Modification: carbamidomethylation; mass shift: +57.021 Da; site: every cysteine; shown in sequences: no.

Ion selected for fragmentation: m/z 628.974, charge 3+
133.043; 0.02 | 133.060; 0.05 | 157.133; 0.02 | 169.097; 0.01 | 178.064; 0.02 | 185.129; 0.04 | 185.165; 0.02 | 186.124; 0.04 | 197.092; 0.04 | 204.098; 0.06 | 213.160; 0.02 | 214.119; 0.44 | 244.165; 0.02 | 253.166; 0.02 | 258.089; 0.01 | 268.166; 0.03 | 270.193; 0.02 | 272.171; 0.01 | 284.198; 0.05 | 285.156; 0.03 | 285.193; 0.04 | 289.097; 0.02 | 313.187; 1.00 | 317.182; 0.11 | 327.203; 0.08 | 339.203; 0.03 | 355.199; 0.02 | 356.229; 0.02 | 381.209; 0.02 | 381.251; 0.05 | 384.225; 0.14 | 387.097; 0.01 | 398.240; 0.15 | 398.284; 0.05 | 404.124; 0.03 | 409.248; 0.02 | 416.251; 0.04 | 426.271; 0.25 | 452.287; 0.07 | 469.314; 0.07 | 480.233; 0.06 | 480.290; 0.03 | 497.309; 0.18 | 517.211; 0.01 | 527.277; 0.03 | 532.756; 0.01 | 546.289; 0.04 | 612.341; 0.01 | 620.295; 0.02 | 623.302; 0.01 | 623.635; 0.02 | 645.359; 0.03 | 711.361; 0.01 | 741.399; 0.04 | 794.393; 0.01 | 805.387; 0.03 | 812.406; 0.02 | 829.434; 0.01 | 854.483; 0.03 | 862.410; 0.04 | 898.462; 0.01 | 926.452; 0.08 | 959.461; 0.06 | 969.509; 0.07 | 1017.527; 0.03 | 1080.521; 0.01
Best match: IRPCPSTNPGCVSTNPK, 0.90
PTMs: only the fixed ones; Formula: C77H129N25O26S2; Protein match: Thylakoid lumenal 17.9 kDa protein, chloroplastic (KIW84_051717, A0A9D5AB14); Position in protein: 85-101; Precursor neutral mass: 1883.900 Da; Order not fixed by the main ion series: I1-R2, P3-C4, P5-S6, S13-N15, P16-K17
Peak identities: y2 = 244.165 | y5 = 546.289 | y6 = 645.359 | y7 = 805.387 | y8 = 862.410 | y9 = 959.461 | y9++ = 480.233 | b2 = 270.193 | b4 = 527.277 | b6 = 711.361 | b7 = 812.406 | b8 = 926.452 | b10 = 1080.521 | b2-NH3 = 253.166 | b7-H2O = 794.393 | a8 = 898.462 | p-NH3+++ = 623.302 | immonium C(cam) = 133.043 | p-NH3+++ isotope = 623.635

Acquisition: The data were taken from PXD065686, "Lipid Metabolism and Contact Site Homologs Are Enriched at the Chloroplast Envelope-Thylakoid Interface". The origin of the sample is Lathyrus oleraceus. Conditions of this sample: material: chloroplast membrane fraction; extract: sucrose gradient membrane fraction, in-gel tryptic digest. Proteins were proteolysed with trypsin. Mass spectrometer: Orbitrap Eclipse.